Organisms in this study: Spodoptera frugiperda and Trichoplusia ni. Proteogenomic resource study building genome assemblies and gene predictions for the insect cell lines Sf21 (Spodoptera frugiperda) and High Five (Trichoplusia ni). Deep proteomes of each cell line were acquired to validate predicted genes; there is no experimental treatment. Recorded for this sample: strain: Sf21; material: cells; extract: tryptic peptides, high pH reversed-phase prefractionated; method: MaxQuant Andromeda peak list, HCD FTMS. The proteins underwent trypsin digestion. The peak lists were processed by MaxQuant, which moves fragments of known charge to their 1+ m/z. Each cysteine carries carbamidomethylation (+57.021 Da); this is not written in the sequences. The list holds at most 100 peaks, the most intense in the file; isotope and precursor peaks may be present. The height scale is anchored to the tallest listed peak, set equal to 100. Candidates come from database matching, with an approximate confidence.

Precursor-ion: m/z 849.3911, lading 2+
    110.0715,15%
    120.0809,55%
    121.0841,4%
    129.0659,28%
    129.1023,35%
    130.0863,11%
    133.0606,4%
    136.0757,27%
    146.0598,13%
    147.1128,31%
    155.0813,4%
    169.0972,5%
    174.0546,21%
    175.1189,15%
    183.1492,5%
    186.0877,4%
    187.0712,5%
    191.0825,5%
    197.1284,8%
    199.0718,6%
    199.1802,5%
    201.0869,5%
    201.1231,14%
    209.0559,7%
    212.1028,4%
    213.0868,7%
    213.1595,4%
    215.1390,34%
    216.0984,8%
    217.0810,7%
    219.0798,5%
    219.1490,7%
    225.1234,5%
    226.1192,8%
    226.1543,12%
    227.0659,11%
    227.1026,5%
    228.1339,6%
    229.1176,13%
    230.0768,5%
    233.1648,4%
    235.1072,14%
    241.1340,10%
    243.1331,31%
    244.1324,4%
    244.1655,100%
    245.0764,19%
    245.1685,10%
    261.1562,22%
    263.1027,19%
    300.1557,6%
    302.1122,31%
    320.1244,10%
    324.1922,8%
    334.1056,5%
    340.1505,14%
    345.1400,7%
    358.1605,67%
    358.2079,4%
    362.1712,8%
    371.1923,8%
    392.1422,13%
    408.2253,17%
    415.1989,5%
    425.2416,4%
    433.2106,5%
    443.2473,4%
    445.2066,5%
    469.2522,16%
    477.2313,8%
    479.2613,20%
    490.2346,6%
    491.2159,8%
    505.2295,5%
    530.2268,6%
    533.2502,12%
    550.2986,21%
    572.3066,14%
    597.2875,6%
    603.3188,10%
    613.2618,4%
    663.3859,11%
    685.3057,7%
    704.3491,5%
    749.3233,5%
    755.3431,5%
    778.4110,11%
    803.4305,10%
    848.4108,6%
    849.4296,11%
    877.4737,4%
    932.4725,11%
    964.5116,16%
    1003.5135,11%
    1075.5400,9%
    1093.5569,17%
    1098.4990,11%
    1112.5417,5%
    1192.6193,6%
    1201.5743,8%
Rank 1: EW[+3.9949]LDM[+15.9949]AESILMDPK (highly likely)
Mods: oxidation to kynurenine on W2 and oxidation on M5
Elemental formula: C73H116N16O26S2
Intensity explained: 26%
Bonds covered: 9 of 13
Source protein: Uncharacterized protein LOC118269000 isoform X4 (LOC118269000, A0A9R0EK25)
Protein positions: 118-131
Species: Spodoptera frugiperda
Annotated peaks:
244.1655: y2
129.1023: y1-H2O
302.1122: b2-H2O
147.1128: y1
226.1543: y2-H2O
1003.5135: y9
130.0863: y1-NH3
932.4725: y8
803.4305: y7
320.1244: b2
245.1685: y2 M+1
603.3188: y5
1201.5743: y11-CH4SO
530.2268: b4-H2O
490.2346: y4
433.2106: b3
415.1989: b3-H2O
334.1056: int. DM[+15.9949]A
443.2473: int. ESIL